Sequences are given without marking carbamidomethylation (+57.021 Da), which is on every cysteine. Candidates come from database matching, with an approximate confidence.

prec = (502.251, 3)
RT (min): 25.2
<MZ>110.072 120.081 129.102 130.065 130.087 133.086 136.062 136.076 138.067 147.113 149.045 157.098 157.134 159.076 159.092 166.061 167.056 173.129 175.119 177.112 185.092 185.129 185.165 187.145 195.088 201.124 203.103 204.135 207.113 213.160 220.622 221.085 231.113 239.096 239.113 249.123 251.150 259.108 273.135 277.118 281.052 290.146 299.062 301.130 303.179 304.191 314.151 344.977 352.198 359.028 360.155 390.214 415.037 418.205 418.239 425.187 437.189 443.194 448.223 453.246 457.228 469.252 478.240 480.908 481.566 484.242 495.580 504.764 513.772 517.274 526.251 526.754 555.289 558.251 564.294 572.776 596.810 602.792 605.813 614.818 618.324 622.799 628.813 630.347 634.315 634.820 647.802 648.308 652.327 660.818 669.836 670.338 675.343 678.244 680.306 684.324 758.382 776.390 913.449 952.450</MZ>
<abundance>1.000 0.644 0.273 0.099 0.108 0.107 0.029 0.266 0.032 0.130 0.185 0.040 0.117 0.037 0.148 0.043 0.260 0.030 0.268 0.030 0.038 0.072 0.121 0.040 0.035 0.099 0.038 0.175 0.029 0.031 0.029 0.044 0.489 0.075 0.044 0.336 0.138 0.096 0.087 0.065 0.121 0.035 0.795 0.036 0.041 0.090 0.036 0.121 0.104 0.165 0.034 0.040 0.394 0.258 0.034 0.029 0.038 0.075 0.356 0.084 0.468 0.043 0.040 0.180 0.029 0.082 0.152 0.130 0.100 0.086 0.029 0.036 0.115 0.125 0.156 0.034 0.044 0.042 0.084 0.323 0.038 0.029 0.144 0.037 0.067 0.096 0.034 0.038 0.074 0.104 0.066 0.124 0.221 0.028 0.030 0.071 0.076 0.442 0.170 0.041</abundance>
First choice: EFTTIHTGTVQDR - 99%
Molecular formula: C64H101N19O23; Monoisotopic mass: 1503.7318 Da; Share of listed intensity explained: 47%; Protein: Acyl-[acyl-carrier-protein]--UDP-N-acetylglucosamine O-acyltransferase (lpxA, Q0KA28); Protein's organism: Cupriavidus necator; Measured neutral mass: 1503.731 Da; Residues the ladder does not order: E1-F2
Fragment assignments: 175.12 is y1; 290.15 is y2; 418.21 is y3; 517.27 is y4; 618.32 is y5; 675.34 is y6; 776.39 is y7; 913.45 is y8; 457.23 is y8²⁺; 513.77 is y9²⁺; 564.29 is y10²⁺; 614.82 is y11²⁺; 277.12 is b2; 758.38 is y7-H2O; 448.22 is y8-H2O²⁺; 504.76 is y9-H2O²⁺; 555.29 is y10-H2O²⁺; 605.81 is y11-H2O²⁺; 259.11 is b2-H2O; 360.16 is b3-H2O; 249.12 is a2; 159.08 is internal TG; 173.13 is internal TV-CO; 185.09 is internal TT-H2O; 201.12 is internal TV; 203.10 is internal TT; 239.11 is internal HT; 251.15 is internal IH; 352.20 is internal TIH; 453.25 is internal TTIH; 110.07 is imm. H; 120.08 is imm. F

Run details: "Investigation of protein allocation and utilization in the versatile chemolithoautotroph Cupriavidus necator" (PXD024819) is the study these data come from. The sample was obtained from Cupriavidus necator H16. Conditions of this sample: strain: H16 (DSM 428); genome: GCA_000009285.2; material: whole cells; setting: chemostat steady state; medium: minimal medium, ammonium limitation (fructose carbon source); dilution rate: 0.20 per hour. Proteolysis was carried out with trypsin. Instrument and fragmentation method: Q Exactive HF, HCD.